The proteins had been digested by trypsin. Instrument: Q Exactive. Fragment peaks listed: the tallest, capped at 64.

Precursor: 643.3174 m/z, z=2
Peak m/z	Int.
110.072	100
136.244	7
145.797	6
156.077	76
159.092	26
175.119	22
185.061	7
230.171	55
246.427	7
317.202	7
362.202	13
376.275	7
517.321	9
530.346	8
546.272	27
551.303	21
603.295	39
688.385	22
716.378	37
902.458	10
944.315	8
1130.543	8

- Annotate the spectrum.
  156.077,y1
546.272,b3
603.295,b4
716.378,b5
902.458,b6
688.385,a5
110.072,Imm-H
159.092,Imm-W
230.171,intact tag

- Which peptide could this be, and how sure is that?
  (+229.16)-NSDGIWEVH
ID confidence: firm
Could also be: -